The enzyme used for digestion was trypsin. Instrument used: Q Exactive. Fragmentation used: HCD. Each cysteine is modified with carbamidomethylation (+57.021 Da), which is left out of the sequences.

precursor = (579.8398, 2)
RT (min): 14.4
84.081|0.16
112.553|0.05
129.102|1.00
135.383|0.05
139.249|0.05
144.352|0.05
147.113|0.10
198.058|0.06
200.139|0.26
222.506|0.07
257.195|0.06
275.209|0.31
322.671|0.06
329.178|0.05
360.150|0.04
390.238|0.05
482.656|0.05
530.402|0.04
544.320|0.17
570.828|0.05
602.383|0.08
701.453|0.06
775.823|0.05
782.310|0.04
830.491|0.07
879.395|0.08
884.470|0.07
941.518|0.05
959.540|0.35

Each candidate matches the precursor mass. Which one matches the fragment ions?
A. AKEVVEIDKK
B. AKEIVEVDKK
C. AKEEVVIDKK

Answer: C

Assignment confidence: 99%
Peaks accounted for: y1-H2O 129.102, y8 959.540, y2 275.209, b2 200.139, y9++ 544.320, Imm-K-NH3 84.081, y1 147.113, y5 602.383, y7 830.491, b8 884.470, y2-H2O 257.195, y6 701.453, prec-H2O++ 570.828, y8-H2O 941.518, y3 390.238, b3 329.178